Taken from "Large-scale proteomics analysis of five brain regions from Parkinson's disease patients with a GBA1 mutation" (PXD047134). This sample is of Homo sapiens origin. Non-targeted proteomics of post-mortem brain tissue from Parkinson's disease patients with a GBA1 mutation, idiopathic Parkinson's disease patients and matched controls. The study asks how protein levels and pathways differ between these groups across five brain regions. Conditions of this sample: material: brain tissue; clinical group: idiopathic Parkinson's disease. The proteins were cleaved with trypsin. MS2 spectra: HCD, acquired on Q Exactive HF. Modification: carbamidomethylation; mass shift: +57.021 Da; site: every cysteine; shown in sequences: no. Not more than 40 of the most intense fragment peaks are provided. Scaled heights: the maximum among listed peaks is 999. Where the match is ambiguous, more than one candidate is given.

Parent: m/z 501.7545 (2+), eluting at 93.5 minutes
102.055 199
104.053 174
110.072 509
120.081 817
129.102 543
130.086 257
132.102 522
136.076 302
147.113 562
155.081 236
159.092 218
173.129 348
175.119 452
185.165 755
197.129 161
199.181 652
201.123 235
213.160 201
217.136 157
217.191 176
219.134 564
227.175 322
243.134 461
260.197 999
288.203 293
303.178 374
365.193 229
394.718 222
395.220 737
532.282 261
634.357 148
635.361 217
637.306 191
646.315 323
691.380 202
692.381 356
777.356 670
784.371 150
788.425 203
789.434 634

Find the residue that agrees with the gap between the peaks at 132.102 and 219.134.
gap=87.032; residue=serine (S); residue mass=87.032

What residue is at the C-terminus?
Leucine or isoleucine (L/I).

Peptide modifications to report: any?
No reportable modification.

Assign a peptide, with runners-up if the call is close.
- NLHQSGFSL | 98%

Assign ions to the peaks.
mz,ion
132.102,y1
219.134,y2
365.193,b3
637.306,b6
784.371,b7
201.123,y2-H2O
110.072,Imm-H
120.081,Imm-F

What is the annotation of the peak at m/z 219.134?
The peak at m/z 219.134 is y2: the last 2 residues (SL), charge 1+.